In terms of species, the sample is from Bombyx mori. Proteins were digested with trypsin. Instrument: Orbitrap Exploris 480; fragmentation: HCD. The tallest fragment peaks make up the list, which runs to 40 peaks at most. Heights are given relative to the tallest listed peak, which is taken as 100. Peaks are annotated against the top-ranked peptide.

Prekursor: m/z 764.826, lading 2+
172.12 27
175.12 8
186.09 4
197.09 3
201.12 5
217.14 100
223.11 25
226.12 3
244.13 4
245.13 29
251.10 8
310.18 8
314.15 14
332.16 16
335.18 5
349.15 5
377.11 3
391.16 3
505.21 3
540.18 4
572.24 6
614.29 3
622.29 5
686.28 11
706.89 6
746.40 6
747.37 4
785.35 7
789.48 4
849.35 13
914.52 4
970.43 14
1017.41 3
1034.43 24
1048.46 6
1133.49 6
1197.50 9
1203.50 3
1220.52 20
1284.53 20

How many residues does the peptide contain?
The peptide has 12 residues.

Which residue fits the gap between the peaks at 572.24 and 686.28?
The residue matching the gap of 114.04 is asparagine (N), residue mass 114.04.

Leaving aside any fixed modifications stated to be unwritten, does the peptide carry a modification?
Yes, it is modified: oxidation on M9.

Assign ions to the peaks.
{"y2": 310.18, "y4": 572.24, "y5": 686.28, "y6": 849.35, "y8": 1034.43, "y9": 1197.50, "y10": 1284.53, "b2": 245.13, "b3": 332.16, "y5-64": 622.29, "y6-64": 785.35, "y8-64": 970.43, "y8-17": 1017.41, "y9-64": 1133.49, "y10-64": 1220.52, "b3-18": 314.15, "a2": 217.14, "GQ internal": 186.09, "LS internal": 201.12, "SY-28 internal": 223.11, "DK internal": 244.13, "SY internal": 251.10, "YGQ internal": 349.15, "NM[+15.9949]D internal": 377.11, "NM[+15.9949]DK internal": 505.21, "YNM[+15.9949]D internal": 540.18}

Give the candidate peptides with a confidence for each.
MLSYGQYNM[+15.9949]DKY, probability 99%

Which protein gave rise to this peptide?
Sex-specific storage-protein 1 (SP1, P09179), residues 399 to 410; the same sequence is also encoded elsewhere (other genes: 1).

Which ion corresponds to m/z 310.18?
The peak at m/z 310.18 comes from y2, that is, the last 2 residues (KY), charge 1+.

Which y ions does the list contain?
y2, y4, y5, y6, y8, y9 and y10.

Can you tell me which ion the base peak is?
For m/z 217.14, the assignment is a2: the first 2 residues (ML), charge 1+, minus CO.